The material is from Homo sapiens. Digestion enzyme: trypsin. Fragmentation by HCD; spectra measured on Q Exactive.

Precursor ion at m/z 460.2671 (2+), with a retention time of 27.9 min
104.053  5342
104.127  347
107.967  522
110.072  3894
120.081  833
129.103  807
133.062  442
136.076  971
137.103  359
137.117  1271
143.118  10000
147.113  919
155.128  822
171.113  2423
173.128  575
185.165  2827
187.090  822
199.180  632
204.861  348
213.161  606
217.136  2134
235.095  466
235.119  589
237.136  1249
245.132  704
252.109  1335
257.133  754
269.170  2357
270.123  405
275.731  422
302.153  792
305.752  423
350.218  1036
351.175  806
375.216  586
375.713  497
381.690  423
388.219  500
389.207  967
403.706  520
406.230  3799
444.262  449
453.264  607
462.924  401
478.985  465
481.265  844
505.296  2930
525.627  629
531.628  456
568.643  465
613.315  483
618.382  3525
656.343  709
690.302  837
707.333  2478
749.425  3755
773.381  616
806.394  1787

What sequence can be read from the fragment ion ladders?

Since the precursor at m/z 460.2671 has charge 2+, its neutral mass is 918.520 Da.

y series, read from the C-terminus, beginning at water plus a proton (19.018):
y1 155.128: +136.110 = K(+8.01)
y2 269.170: +114.042 = N
y3 406.230: +137.060 = H
y4 505.296: +99.066 = V
y5 618.382: +113.086 = L/I
y6 749.425: +131.043 = M
Delta mass, final y ion to intact peptide (MH+): 170.10 = a mass that would fit A + V, or G + L/I

From a start of one proton (1.007), the b ions read from the N-terminal end:
b2 171.113: +170.106 = a mass that would fit A + V, or G + L/I
b3 302.153: +131.040 = M

The steps fix {170.106}MLVHNK(+8), where a mass stands for residues that they leave open. L = Leu or Ile.

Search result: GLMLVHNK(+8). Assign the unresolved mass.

- GL: calculated 170.106, observed 170.106
Its calculated mass is 918.520 Da, and the precursor gives 918.520.

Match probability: 0.99
Matched peaks: [(104.053, "immonium M"), (110.072, "immonium H"), (137.117, "y1-H2O"), (143.118, "a2"), (155.128, "y1"), (171.113, "b2"), (185.165, "int LV-CO"), (213.161, "int LV"), (217.136, "int LM-CO"), (237.136, "int VH"), (245.132, "int LM"), (252.109, "int HN"), (269.170, "y2"), (302.153, "b3"), (350.218, "int LVH"), (375.216, "y6++"), (388.219, "y3-H2O"), (389.207, "y3-NH3"), (406.230, "y3"), (505.296, "y4"), (618.382, "y5"), (749.425, "y6")]